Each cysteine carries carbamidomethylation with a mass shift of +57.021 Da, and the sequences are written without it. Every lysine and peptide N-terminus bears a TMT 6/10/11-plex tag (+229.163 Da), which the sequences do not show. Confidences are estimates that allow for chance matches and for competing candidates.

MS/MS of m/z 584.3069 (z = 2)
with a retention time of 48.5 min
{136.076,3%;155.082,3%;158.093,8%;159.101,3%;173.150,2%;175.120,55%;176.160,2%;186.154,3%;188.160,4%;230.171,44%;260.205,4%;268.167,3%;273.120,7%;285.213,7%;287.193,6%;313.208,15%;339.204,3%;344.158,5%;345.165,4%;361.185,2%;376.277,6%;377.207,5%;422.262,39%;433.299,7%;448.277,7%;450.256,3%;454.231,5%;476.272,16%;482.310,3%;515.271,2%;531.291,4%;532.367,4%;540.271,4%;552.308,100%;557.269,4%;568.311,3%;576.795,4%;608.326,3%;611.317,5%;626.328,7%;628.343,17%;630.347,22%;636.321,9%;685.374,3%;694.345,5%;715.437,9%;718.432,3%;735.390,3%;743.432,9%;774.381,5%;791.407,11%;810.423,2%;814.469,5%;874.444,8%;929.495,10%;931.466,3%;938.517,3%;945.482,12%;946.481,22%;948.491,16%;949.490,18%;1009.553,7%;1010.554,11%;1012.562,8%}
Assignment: M[Oxidation]YPGIADR
Assignment confidence: 50%
Runners-up: M[Oxidation]YPGLADR - 50%
Leucine and isoleucine cannot be told apart here.
Observed mass: 1166.599 Da
Ion assignments (first sequence): {"imm. Y": 136.076, "y1-NH3": 158.093, "y1": 175.120, "tag ion": 230.171, "int PGI": 268.167, "y2-NH3": 273.120, "int PGIA": 339.204, "y3-NH3": 344.158, "y3": 361.185, "b1": 377.207, "int PGIAD": 454.231, "b2-CH4SO": 476.272, "y5": 531.291, "b2": 540.271, "prec-CH4SO++": 552.308, "y6-NH3": 611.317, "y6": 628.343, "b4-CH4SO": 630.347, "b4": 694.345, "b5-CH4SO": 743.432, "y7-NH3": 774.381, "y7": 791.407, "b6-CH4SO": 814.469, "b7-CH4SO": 929.495}

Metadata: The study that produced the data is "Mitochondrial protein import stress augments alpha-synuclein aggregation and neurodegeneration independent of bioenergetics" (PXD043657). Sample origin: Mus musculus. Sample conditions: material: spinal cord, Triton X-100 insoluble fraction; extract: 0.5% Triton X-100 insoluble fraction. Digestion was done with trypsin. Measurements were performed with Orbitrap Fusion Lumos as the instrument.